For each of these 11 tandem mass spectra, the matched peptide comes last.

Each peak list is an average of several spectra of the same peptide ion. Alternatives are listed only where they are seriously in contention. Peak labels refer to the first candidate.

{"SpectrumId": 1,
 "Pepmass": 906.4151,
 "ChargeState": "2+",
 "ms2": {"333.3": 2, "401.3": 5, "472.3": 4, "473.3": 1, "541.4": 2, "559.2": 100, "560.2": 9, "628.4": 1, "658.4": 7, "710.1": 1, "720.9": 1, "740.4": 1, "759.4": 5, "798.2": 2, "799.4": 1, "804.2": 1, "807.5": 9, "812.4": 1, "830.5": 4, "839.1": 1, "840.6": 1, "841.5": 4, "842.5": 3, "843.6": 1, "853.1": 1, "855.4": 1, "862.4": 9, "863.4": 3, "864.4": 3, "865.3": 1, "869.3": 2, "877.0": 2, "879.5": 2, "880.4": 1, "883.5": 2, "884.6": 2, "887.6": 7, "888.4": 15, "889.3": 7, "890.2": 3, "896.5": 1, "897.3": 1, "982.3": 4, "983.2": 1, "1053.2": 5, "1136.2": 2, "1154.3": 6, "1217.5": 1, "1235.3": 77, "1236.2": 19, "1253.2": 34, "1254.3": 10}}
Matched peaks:
y3 +TGR	333.3
y5 +PE	559.2
y6 +V	658.4
y7 +T	759.4
y8 +A	830.5
y16²⁺	807.5
b10	982.3
b11 +A	1053.2
b12 +T	1154.3
b13 +V	1253.2
b12-H2O	1136.2
b13-H2O	1235.3
y5 iso1	560.2
b10 iso1	983.2
b13-H2O iso1	1236.2
b13 iso1	1254.3
Possible identities: {"Q(pyro)SPGPC(cam)GSEVATVPETGR": "fairly confident, 90%"}
Theoretical neutral mass: 1810.8156 Da | Source protein: Alpha-1-inhibitor 3 (A1i3, P14046) | Order not shown by the fragments: Q1-S2, P3-V10, P14-E15, T16-R18

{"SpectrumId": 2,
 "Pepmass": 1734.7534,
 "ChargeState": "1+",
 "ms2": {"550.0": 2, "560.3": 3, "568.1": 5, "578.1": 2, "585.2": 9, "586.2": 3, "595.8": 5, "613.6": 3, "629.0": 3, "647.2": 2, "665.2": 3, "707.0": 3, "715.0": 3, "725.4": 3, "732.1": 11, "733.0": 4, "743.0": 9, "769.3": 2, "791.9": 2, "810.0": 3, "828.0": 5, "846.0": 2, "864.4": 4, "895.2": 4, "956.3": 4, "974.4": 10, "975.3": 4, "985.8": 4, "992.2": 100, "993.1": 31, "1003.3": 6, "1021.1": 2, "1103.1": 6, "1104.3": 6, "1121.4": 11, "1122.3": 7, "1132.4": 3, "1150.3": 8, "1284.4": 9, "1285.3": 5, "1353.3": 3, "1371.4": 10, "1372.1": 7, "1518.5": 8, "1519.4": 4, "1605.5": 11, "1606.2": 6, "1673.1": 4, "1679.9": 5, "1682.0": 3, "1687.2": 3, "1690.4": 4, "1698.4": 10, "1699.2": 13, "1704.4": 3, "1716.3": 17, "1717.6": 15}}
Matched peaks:
y5	585.2
y6 +F	732.1
y8 +PY	992.2
y9 +E	1121.4
y10 +Y	1284.4
y11 +S	1371.4
y13 +SF	1605.5
b6	743.0
y8-H2O	974.4
p-NH3	1717.6
y5 iso1	586.2
y6 iso1	733.0
y8-H2O iso1	975.3
y8 iso1	993.1
y9 iso1	1122.3
y10 iso1	1285.3
Possible identities: {"(ac)-SSFSYEPYFSTSYK": "confident, 99%"}
Theoretical neutral mass: 1733.7461 Da | Source protein: Neurofilament light polypeptide (Nefl, P19527) | Order not shown by the fragments: S2-F3, P7-Y8, S10-K14

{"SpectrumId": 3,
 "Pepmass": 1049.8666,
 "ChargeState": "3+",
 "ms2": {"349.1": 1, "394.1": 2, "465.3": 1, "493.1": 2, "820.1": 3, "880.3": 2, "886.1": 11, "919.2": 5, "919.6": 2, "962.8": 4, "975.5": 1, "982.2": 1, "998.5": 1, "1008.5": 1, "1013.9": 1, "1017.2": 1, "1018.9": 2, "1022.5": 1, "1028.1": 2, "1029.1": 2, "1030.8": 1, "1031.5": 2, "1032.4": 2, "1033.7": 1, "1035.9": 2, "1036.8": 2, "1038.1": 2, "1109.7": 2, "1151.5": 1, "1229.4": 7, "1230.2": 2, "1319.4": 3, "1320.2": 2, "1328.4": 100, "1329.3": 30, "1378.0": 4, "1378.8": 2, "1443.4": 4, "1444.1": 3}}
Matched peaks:
y23²⁺	1229.4
y23³⁺	820.1
y25²⁺ +PT	1328.4
y25³⁺	886.1
y26²⁺ +V	1378.0
y26³⁺	919.2
y27²⁺ +M	1443.4
y27³⁺	962.8
b3 +VYM	394.1
b4 +V	493.1
y25-H2O²⁺	1319.4
Possible identities: {"VYMVPTPAAGTLSC(cam)NLALHPSTLSQEVYK": "fairly confident, 90%"}
Theoretical neutral mass: 3146.5780 Da | Order not shown by the fragments: V1-Y2, P5-T6, P7-K29

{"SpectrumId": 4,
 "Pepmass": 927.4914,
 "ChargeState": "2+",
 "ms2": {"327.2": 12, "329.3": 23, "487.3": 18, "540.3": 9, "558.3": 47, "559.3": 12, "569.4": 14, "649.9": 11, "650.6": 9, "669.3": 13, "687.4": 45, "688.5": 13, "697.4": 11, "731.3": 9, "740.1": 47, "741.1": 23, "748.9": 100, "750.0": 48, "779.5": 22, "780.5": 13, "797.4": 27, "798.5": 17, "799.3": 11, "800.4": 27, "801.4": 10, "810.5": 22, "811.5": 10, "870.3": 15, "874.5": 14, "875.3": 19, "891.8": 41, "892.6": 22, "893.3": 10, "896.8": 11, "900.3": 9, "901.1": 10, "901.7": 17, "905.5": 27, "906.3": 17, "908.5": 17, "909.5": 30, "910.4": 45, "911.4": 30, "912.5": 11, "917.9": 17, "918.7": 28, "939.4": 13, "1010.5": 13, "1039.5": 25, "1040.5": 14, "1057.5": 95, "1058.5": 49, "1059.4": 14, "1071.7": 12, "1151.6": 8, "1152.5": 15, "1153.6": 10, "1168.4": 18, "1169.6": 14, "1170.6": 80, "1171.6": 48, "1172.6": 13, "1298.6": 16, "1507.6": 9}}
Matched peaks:
y3 +PGR	329.3
y5 +GT	487.3
y6 +A	558.3
y7 +E	687.4
y8 +I	800.4
y10 +EQ	1057.5
y11 +I	1170.6
y12 +K	1298.6
y12²⁺	649.9
y14²⁺ +PT	748.9
b7	797.4
y6-H2O	540.3
y7-H2O	669.3
y10-H2O	1039.5
b7-H2O	779.5
b8-H2O	908.5
b8-NH3	909.5
p-H2O²⁺	918.7
y6 iso1	559.3
y7 iso1	688.5
b7 iso1	798.5
y8 iso1	801.4
y10 iso1	1058.5
y11 iso1	1171.6
Possible identities: {"Q(pyro)FVPTKIEQIEAGTPGR": "confident, 99%"}
Theoretical neutral mass: 1852.9683 Da | Source protein: Thioredoxin reductase 1, cytoplasmic (Txnrd1, O89049) | Order not shown by the fragments: Q1-V3, P4-T5, E8-Q9, G13-T14, P15-R17

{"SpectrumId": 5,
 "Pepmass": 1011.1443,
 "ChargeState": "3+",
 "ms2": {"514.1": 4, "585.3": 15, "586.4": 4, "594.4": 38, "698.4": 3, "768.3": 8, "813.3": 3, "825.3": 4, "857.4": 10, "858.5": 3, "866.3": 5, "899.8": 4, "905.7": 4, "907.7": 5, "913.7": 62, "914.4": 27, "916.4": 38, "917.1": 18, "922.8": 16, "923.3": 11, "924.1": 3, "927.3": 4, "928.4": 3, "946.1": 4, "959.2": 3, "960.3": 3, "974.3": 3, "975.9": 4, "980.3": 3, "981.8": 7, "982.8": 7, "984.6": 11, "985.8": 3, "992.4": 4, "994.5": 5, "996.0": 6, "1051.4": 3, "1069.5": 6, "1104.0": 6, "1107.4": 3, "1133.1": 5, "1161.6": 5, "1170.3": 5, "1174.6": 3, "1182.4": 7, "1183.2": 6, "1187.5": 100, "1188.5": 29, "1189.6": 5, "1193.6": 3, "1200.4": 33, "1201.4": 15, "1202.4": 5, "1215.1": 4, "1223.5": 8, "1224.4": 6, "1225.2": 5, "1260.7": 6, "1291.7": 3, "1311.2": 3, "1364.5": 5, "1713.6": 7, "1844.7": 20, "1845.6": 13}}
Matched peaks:
y5	585.3
y6 +L	698.4
y7 +D	813.3
y8 +N	927.3
y10 +PY	1187.5
y10²⁺	594.4
y16²⁺	916.4
y19²⁺ +PFM	1104.0
b7	768.3
b8 +G	825.3
b10 +PF	1069.5
b11 +M	1200.4
b16²⁺	866.3
b17 +I	1844.7
b17²⁺	922.8
b10-H2O	1051.4
b11-H2O	1182.4
b16-H2O²⁺	857.4
b17-H2O²⁺	913.7
b22-H2O²⁺	1215.1
y5 iso1	586.4
y10 iso1	1188.5
b11 iso1	1201.4
b17 iso1	1845.6
Possible identities: {"PTSYDGFGPFMPGFETIPYNDLPALER": "fairly confident, 90%"}
Theoretical neutral mass: 3030.4110 Da | Source protein: Ornithine aminotransferase, mitochondrial (Oat, P04182) | Order not shown by the fragments: P1-F7, P9-F10, P12-T16, P18-Y19, P23-R27

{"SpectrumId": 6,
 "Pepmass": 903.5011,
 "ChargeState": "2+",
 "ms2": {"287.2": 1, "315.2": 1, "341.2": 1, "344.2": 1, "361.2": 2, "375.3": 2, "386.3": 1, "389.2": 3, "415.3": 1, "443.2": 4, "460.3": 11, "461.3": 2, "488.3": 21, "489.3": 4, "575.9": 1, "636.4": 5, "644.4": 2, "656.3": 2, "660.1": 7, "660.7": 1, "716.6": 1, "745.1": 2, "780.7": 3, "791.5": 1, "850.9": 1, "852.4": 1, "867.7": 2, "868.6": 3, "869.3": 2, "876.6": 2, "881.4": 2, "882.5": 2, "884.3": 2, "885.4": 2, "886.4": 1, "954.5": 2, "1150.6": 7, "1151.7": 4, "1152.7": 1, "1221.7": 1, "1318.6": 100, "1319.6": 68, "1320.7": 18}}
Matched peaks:
y6	644.4
y10	1150.6
y12 +PA	1318.6
y12²⁺	660.1
y15²⁺ +AGI	780.7
b5	488.3
b7 +PA	656.3
a5	460.3
b5 iso1	489.3
y10 iso1	1151.7
y12 iso1	1319.6
Possible identities: {"VFAGIPAPVYFGALIDR": "confident, 99%"}
Theoretical neutral mass: 1804.9876 Da | Source protein: Solute carrier organic anion transporter family member 1A1 (Slco1a1, P46720) | Order not shown by the fragments: V1-F2, A3-I5, P6-A7, P8-F11, G12-R17

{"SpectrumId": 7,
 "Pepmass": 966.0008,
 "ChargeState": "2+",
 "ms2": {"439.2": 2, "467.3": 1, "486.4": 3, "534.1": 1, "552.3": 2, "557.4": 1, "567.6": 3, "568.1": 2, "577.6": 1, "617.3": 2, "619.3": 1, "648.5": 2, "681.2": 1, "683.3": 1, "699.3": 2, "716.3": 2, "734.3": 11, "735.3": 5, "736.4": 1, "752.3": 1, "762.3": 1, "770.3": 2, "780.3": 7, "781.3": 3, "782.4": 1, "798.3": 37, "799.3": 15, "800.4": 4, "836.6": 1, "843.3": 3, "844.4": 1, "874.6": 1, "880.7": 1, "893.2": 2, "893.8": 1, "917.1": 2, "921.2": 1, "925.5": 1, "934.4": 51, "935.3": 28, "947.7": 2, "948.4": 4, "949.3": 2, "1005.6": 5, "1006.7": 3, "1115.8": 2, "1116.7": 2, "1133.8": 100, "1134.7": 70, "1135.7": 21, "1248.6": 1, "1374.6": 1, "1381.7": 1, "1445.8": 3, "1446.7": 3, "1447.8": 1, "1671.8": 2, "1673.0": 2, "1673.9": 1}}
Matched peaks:
y4	486.4
y5 +A	557.4
y10	1133.8
y10²⁺	567.6
y15²⁺	843.3
b7	798.3
b13	1445.8
b15 +PE	1671.8
b16²⁺ +L	893.2
y10-H2O	1115.8
b7-H2O	780.3
b7 iso1	799.3
y10 iso1	1134.7
b13 iso1	1446.7
b15 iso1	1673.0
Possible identities: {"VM(ox)GYSEDPRPLLAPELK": "confident, 99%"}
Theoretical neutral mass: 1929.9870 Da | Source protein: Barttin (Bsnd, Q8R2H3) | Order not shown by the fragments: V1-M2, G3-D7, P8-L12, P14-E15

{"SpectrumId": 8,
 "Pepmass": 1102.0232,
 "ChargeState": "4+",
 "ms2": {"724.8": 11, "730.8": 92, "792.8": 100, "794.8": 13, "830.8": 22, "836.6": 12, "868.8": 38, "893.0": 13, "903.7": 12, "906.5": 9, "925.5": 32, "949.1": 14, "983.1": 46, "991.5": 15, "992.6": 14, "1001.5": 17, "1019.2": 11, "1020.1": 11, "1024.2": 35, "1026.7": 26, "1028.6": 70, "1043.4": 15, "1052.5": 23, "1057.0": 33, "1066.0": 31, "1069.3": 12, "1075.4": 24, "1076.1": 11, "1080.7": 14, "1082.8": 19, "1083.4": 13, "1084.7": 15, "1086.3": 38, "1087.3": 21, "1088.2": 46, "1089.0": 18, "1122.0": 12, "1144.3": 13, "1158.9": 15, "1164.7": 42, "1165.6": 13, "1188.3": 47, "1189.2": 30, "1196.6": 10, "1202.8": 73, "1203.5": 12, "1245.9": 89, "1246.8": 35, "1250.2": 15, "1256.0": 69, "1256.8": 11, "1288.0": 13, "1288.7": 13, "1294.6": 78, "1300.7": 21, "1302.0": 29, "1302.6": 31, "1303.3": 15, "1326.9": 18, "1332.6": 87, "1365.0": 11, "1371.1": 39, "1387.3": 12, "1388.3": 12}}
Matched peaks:
y16²⁺	903.7
y21²⁺	1188.3
y21³⁺	792.8
y22²⁺ +D	1245.9
y23²⁺ +L	1302.6
y23³⁺	868.8
y25²⁺ +GL	1387.3
y25³⁺	925.5
y30³⁺	1088.2
y34³⁺	1256.0
y36³⁺ +DD	1332.6
b9	1043.4
b10 +T	1144.3
b23²⁺	1250.2
b24²⁺ +T	1300.7
Possible identities: {"Q(pyro)AIDDDC(cam)NQTGQMTAGLLDWPQGTFASQVTLEGDKVKVER": "fairly confident, 90%"}
Theoretical neutral mass: 4404.0638 Da | Source protein: Electron transfer flavoprotein subunit beta (Etfb, Q68FU3) | Order not shown by the fragments: Q1-D4, C7-Q9, G11-A15, G16-L17, W20-G23, F25-R40

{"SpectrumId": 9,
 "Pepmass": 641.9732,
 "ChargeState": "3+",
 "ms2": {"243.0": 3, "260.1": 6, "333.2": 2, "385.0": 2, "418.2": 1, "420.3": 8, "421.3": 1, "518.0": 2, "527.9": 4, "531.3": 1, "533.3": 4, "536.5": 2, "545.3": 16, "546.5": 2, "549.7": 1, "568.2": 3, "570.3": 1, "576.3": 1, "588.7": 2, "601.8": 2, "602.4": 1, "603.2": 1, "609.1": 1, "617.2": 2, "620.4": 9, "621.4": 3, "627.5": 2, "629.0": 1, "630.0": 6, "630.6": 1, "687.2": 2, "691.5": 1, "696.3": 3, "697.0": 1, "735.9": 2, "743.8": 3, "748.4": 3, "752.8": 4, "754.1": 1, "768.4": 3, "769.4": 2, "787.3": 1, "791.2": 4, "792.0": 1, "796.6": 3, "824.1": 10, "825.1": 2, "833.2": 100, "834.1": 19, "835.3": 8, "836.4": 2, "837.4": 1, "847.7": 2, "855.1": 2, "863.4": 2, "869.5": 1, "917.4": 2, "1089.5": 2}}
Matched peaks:
y3 +SAR	333.2
y4 +S	420.3
y5 +L	533.3
y6 +S	620.4
y8 +GA	748.4
y11 +PED	1089.5
y11²⁺	545.3
y16²⁺	833.2
b2 +VC(cam)	260.1
b13²⁺	696.3
b14²⁺ +L	752.8
b15²⁺ +S	796.6
y16-H2O²⁺	824.1
b14-H2O²⁺	743.8
y4 iso1	421.3
y6 iso1	621.4
Possible identities: {"VC(cam)PPHMLPEDGASLSSAR": "confident, 99%"}
Theoretical neutral mass: 1922.8979 Da | Order not shown by the fragments: V1-C2, P3-L7, P8-D10, G11-A12, S16-R18

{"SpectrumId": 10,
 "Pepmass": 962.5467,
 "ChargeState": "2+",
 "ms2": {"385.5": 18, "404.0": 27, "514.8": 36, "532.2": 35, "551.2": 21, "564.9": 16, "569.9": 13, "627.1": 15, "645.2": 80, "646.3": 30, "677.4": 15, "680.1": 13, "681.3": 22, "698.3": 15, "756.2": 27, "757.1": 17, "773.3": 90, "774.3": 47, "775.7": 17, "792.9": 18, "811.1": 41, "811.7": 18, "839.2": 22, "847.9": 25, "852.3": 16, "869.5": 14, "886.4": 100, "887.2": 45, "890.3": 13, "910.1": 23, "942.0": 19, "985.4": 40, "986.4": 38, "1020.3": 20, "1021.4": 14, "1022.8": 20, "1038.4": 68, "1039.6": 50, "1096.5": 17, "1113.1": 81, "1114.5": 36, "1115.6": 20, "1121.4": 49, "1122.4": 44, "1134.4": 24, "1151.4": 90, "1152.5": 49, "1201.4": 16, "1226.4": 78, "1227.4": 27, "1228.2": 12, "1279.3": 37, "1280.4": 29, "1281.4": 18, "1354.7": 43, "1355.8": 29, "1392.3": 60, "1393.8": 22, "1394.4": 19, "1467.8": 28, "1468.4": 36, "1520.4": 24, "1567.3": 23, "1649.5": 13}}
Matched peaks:
y3 +QEK	404.0
y4 +Q	532.2
y5 +L	645.2
y6 +Q	773.3
y7 +L	886.4
y8 +V	985.4
y10 +LQ	1226.4
y11 +Q	1354.7
y12 +L	1467.8
y14²⁺ +QV	847.9
b6	698.3
b7 +L	811.1
b9 +QV	1038.4
b10 +L	1151.4
y5-H2O	627.1
y6-NH3	756.2
y9-NH3	1096.5
b6-H2O	680.1
b6-NH3	681.3
b9-H2O	1020.3
b10-NH3	1134.4
y5 iso1	646.3
y6 iso1	774.3
b9 iso1	1039.6
b10 iso1	1152.5
y10 iso1	1227.4
y11 iso1	1355.8
Possible identities: {"TQQVLQLQVLQLQQEK": "confident, 99%"}
Theoretical neutral mass: 1923.0789 Da | Source protein: Leucine zipper putative tumor suppressor 1 (Lzts1, Q8CFC9) | Order not shown by the fragments: T1-Q2, Q3-V4, Q14-K16

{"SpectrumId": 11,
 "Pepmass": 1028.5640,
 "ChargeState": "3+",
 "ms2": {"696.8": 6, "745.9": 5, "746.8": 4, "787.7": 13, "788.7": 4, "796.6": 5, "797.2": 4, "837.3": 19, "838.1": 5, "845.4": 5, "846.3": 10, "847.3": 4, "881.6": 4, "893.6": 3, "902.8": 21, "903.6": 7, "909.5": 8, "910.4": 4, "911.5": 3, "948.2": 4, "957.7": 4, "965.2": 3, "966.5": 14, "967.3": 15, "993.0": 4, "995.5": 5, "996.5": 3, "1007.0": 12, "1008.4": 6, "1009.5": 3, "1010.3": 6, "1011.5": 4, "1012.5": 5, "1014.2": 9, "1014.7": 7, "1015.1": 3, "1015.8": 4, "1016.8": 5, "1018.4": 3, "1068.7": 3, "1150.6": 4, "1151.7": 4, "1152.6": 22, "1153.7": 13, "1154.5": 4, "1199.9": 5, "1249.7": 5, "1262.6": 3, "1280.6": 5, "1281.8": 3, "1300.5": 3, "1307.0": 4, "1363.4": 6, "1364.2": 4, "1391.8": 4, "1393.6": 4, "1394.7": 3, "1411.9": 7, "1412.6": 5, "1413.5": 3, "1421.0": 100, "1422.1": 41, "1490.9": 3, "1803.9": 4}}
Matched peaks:
y10	1152.6
y11 +K	1280.6
y20²⁺	1150.6
b9	1068.7
b12 +GHE	1391.8
b13 +V	1490.9
b13²⁺	745.9
b14²⁺ +T	796.6
b15²⁺ +V	846.3
b16²⁺ +L	902.8
b17²⁺ +K	966.5
b24²⁺	1363.4
b25²⁺ +D	1421.0
b14-H2O²⁺	787.7
b18-NH3²⁺	1007.0
b15-H2O²⁺ or b15-NH3²⁺	837.3
y10 iso1	1153.7
Possible identities: {"TILDELVQRGHEVTVLKPSAYYVLDPK": "confident, 99%"}
Theoretical neutral mass: 3082.6703 Da | Order not shown by the fragments: T1-V7, Q8-R9, G10-E12, P18-L24, P26-K27

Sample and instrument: Sample species: Rattus norvegicus. Fragmentation = CID. Expect fragment mass errors of up to 0.5 m/z.